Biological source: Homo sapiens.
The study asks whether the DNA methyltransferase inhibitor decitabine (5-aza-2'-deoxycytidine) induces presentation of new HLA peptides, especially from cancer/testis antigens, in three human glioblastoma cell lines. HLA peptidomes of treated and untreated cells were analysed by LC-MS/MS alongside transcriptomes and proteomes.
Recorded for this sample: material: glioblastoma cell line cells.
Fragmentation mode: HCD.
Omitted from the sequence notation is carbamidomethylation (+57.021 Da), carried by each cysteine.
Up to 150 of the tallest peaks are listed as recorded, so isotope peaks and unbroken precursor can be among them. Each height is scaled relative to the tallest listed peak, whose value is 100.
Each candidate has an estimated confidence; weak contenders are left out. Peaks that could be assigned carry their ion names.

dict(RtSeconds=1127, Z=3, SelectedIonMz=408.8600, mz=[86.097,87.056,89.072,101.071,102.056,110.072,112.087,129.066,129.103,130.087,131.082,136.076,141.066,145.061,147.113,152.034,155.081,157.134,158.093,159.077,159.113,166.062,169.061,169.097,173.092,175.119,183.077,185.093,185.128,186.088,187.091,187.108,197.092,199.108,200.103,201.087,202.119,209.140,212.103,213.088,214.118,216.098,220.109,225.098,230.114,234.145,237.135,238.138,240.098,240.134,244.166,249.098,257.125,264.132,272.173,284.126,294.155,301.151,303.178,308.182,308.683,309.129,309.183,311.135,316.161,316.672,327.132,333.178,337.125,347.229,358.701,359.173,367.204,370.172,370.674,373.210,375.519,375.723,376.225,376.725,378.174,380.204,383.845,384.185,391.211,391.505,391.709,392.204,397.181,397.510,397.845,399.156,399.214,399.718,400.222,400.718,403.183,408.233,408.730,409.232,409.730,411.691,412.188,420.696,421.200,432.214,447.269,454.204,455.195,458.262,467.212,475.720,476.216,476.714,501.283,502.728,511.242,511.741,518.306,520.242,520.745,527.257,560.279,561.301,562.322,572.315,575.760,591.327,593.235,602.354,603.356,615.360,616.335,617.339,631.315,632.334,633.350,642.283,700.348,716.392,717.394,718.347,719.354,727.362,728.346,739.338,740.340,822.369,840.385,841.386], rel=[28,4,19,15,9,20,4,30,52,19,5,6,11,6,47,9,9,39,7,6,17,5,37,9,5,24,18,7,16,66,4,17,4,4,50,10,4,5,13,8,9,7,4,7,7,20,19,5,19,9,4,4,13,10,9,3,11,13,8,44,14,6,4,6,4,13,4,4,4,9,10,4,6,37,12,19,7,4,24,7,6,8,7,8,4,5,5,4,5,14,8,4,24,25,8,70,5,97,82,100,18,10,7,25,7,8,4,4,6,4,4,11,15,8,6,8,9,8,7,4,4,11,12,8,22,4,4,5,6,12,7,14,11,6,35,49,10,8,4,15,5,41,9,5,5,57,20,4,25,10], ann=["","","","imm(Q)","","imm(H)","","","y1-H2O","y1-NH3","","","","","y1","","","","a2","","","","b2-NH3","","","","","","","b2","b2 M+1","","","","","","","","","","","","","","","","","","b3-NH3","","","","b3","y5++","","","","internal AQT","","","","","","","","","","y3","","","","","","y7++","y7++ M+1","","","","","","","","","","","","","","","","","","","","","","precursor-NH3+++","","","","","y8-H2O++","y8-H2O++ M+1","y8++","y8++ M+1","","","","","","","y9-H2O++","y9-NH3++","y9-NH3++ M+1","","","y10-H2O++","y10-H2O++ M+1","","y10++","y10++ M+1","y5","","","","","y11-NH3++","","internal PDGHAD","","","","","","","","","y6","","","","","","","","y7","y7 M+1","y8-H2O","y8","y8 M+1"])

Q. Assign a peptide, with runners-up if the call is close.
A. GQAQTPDGHADK
Estimated confidence: confident, 99%

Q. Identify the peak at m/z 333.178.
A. Identity of m/z 333.178: y3 - the last 3 residues (ADK), charge 1+.

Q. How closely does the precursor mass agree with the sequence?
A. The expected m/z is 408.8583, making the error +4.2 ppm.

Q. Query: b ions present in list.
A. b2 and b3.